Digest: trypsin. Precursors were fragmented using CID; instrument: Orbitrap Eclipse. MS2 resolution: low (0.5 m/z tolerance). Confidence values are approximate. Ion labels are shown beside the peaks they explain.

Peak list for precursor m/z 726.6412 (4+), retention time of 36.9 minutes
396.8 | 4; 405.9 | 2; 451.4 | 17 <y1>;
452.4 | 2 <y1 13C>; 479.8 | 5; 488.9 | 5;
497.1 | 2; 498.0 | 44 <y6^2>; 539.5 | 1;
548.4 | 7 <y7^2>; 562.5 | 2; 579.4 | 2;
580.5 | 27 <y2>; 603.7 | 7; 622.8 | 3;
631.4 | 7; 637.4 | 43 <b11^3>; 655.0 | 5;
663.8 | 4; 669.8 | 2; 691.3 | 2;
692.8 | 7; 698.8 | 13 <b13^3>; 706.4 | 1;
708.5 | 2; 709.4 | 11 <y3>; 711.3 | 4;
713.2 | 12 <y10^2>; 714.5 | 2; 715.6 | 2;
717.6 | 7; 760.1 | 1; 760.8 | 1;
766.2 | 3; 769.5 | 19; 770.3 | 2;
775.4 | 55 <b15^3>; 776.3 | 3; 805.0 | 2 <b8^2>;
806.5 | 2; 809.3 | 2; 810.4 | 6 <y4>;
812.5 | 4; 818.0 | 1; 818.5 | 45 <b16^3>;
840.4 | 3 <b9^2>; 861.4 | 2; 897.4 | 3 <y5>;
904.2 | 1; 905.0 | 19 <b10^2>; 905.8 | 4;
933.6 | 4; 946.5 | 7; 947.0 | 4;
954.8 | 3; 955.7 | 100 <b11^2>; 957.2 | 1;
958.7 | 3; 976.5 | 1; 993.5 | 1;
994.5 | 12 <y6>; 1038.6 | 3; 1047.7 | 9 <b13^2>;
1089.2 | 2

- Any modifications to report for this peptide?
  Yes, list a TMTpro tag on the N-terminus, a TMTpro tag on K1 and a TMTpro tag on K17.

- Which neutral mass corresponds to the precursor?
  The expression (m/z − 1.00728) × 4 evaluates to 2902.536 Da.

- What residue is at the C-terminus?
  It is lysine (K).

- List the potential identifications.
  [TMTpro]-K[TMTpro]REQEAEEAETPSTEEK[TMTpro] - 0.99

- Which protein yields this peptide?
  m7GpppX diphosphatase (Dcps, Q9DAR7), residues 11 to 27.

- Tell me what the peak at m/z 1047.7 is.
  m/z 1047.7 is due to b13^2, that is, the first 13 residues (KREQEAEEAETPS), charge 2+.

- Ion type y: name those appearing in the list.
  y1, y2, y3, y4, y5, y6, y7 and y10.

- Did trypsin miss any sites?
  Missed cleavage count: 2; located after K1 and R2.